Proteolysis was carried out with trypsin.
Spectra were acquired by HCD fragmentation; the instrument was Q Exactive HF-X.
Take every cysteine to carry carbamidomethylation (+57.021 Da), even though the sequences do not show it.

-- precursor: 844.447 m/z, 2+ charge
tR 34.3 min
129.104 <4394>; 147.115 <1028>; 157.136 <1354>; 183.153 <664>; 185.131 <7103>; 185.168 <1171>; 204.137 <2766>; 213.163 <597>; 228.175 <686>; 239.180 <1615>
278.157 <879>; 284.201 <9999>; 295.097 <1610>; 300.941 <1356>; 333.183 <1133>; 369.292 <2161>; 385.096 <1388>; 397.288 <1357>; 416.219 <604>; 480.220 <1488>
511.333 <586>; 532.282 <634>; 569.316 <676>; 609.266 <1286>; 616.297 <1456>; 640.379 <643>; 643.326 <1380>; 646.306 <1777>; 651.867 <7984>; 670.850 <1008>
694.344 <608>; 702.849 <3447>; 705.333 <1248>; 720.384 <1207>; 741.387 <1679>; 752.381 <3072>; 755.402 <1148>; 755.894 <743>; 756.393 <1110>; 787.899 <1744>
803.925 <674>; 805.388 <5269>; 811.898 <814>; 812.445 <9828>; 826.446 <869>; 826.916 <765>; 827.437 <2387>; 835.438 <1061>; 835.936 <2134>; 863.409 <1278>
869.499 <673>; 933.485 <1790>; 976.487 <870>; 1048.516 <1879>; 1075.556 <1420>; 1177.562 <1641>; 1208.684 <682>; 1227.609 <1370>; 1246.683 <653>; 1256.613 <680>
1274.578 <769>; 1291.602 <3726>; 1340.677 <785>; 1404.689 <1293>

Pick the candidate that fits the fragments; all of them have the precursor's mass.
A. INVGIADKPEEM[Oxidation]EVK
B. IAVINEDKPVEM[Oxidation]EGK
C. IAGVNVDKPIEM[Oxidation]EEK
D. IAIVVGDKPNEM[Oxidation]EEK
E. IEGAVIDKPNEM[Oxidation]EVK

Option B.

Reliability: 0.99
Peak assignments: {"y1 +K": 147.115, "y2 +G": 204.137, "y3 +E": 333.183, "y4 +M[Oxidation]": 480.220, "y5 +E": 609.266, "y7 +PV": 805.388, "y8 +K": 933.485, "y9 +D": 1048.516, "y10 +E": 1177.562, "y11 +N": 1291.602, "y11 2+": 646.306, "y12 +I": 1404.689, "y12 2+": 702.849, "y13 2+ +V": 752.381, "y14 2+ +A": 787.899, "b2 +IA": 185.131, "b3 +V": 284.201, "b4 +I": 397.288, "b5 +N": 511.333, "b6 +E": 640.379, "b7 +D": 755.402, "y1-H2O": 129.104, "y4-CH4SO": 416.219, "y7-CH4SO": 741.387, "y11-CH4SO": 1227.609, "y11-NH3": 1274.578, "y12-CH4SO 2+": 670.850, "y13-CH4SO 2+": 720.384, "a2": 157.136, "a4": 369.292, "prec-CH4SO 2+": 812.445, "prec-H2O 2+": 835.438, "prec-NH3 2+": 835.936, "internal VI-CO": 185.168, "internal VI": 213.163}